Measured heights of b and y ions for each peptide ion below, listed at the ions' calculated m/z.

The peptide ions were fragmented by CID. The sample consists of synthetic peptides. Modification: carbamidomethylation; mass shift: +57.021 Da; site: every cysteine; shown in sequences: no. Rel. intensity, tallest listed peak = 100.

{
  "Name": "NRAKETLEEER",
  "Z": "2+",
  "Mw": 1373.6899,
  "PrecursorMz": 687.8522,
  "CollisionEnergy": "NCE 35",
  "mz_array": [1071.543,304.162,942.500,776.378,1200.585,1104.553,433.204,470.283,905.421,599.326,1033.516,630.831,271.151,562.247,813.458,675.331,342.188,453.214,471.754,552.780,700.374,350.690,517.262,536.275],
  "intensity_array": [100,63,44,43,39,37,36,19,19,19,14,10,9,7,6,5,4,3,3,2,2,1,1,1],
  "label": ["b9","y2","b8","y6","b10","y9","y3","b4","y7","b5","y8","y10++","b2","y4","b7","y5","b3","y7++","b8++","y9++","b6","b6++","y8++","b9++"]
}

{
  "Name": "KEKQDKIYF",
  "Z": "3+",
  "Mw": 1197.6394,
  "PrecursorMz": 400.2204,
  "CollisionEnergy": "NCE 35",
  "mz_array": [517.287,379.214,166.086,535.779,329.150,435.756,386.240,471.258,570.329,685.356,315.166,258.145,629.325,407.211,757.420,442.234,813.414,514.298,257.653,870.504,193.624],
  "intensity_array": [100,62,51,18,9,8,7,5,4,4,3,2,1,1,1,1,1,1,1,1,1],
  "label": ["b8++","b6++","y1","y8++","y2","b7++","b3","y7++","y4","y5","b5++","b2","b5","y6++","b6","y3","y6","b4","b4++","b7","b3++"]
}

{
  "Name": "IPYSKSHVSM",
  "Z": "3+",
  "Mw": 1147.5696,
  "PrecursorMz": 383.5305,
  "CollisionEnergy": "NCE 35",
  "mz_array": [518.250,469.724,500.267,237.090,237.112,456.751,150.058,211.144,374.207,775.377,461.239,407.216,336.159,295.171,560.250,338.687,688.345,473.218,938.440,388.192,676.366,589.334,813.425],
  "intensity_array": [100,19,12,5,5,5,3,2,2,1,1,1,1,1,1,1,1,1,1,1,1,1,1],
  "label": ["y9++","y8++","b9++","y2","y4++","b8++","y1","b2","b3","y7","b4","b7++","y3","b5++","y5","b6++","y6","y4","y8","y7++","b6","b5","b7"]
}

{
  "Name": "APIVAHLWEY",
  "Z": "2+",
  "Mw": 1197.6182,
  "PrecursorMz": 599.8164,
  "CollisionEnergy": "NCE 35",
  "mz_array": [509.279,1017.552,888.509,702.430,917.452,564.298,182.081,818.383,497.203,311.124,1030.536,444.758,452.287,589.346,381.250,747.346,282.181,515.771,610.287,295.176,1127.588,351.719],
  "intensity_array": [100,66,59,17,17,14,13,11,10,10,9,7,7,6,6,5,5,4,1,1,1,1],
  "label": ["b9++","b9","b8","b7","y7","y9++","y1","y6","y3","y2","y8","b8++","b5","b6","b4","y5","b3","y8++","y4","b6++","y9","b7++"]
}

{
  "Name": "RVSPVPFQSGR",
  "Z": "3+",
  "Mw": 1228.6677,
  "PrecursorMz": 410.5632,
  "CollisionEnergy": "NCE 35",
  "mz_array": [346.180,539.330,691.352,318.695,319.172,270.169,392.229,447.231,256.177,456.259,220.634,440.262,594.299,499.775,343.209,395.714,175.119,232.140,528.285,224.119,783.451,297.653,444.240,537.291,172.108,636.383,160.090,790.421,116.574],
  "intensity_array": [100,52,17,8,8,8,8,6,5,4,4,4,3,2,2,1,1,1,1,1,1,1,1,1,1,1,1,1,1],
  "label": ["y6++","b5","y6","b6++","y3","b5++","b7++","y4","b2","b8++","b4++","b4","y5","b9++","b3","y7++","y1","y2","b10++","y4++","b7","y5++","y8++","y10++","b3++","b6","y3++","y7","y2++"]
}

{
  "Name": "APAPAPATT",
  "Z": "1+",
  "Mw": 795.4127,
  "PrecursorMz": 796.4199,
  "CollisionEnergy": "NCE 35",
  "mz_array": [557.293,389.203,408.224,628.330,677.362,576.314,337.187,725.383,240.134,505.277,460.240,292.150],
  "intensity_array": [100,44,33,25,25,15,10,4,4,3,2,1],
  "label": ["y6","y4","b5","y7","b8","b7","b4","y8","b3","b6","y5","y3"]
}

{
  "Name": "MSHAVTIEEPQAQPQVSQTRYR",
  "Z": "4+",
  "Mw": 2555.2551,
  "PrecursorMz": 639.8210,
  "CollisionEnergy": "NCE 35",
  "mz_array": [520.274,779.908,780.068,998.461,567.804,667.352,631.834,499.734,844.429,869.419,731.381,612.290,740.367,740.376,563.289,908.950,909.490,711.838,435.213,606.303,526.244,627.292,421.558,548.261,723.390,356.139,487.923,455.249,595.331,519.278,647.808,677.680,362.198,810.422,427.176,370.692,965.492,378.872,824.393,981.473,710.703,338.182,494.283,314.150,734.382,445.237,917.444,760.364,1134.601,298.169,199.115,1065.551,346.521,1095.514,270.812,219.080,1037.549,1223.573,214.092,643.997,1031.997,1016.016,1294.610,1213.115],
  "intensity_array": [100,50,50,16,11,8,6,6,5,4,3,3,3,3,3,2,2,2,2,2,2,2,1,1,1,1,1,1,1,1,1,1,1,1,1,1,1,1,1,1,1,1,1,1,1,1,1,1,1,1,1,1,1,1,1,1,1,1,1,1,1,1,1,1],
  "label": ["y13+++","y13++","y20+++","b9","y9++","y11++","y10++","b9++","y14++","b8","y12++","b11++","b20+++","b7","y14+++","y15++","y7","b13++","b8++","y15+++","b5","b6","y10+++","b10++","y5","b3","y12+++","y7++","y4","y8++","b12++","y17+++","y5++","y6","b4","b7++","y16++","y9+++","b15++","b18++","y18+++","y2","y3","b6++","y19+++","y11+++","b17++","b14++","y9","y4++","y4+++","y18++","y8+++","b10","y6+++","b2","y8","b11","b4++","y16+++","b19++","y17++","b12","y21++"]
}